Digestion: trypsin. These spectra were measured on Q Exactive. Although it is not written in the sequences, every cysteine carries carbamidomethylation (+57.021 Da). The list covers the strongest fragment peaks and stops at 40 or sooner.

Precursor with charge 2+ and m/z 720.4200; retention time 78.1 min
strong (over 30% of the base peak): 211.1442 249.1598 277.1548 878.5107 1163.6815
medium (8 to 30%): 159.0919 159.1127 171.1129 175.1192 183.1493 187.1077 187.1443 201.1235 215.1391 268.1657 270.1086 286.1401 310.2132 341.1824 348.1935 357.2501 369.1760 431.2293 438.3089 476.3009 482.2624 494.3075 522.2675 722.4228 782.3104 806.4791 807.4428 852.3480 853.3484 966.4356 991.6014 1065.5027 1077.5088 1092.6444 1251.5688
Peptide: YIATLGVEVHPLK 0.99
Mods: none
Calculated mass: 1438.8184 Da
Bonds covered: 7 of 12
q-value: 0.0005
Assignments: {"internal LG": 171.11, "internal PL-CO": 183.15, "internal TL-CO": 187.14, "internal PL": 211.14, "internal TL": 215.14, "a2": 249.16, "b2": 277.15, "internal GVE": 286.14, "b3": 348.19, "y3": 357.25, "b4-H2O": 431.23, "y4-H2O": 476.30, "y4": 494.31, "y6": 722.42, "y8": 878.51, "y9": 991.60, "y10": 1092.64, "y11": 1163.68}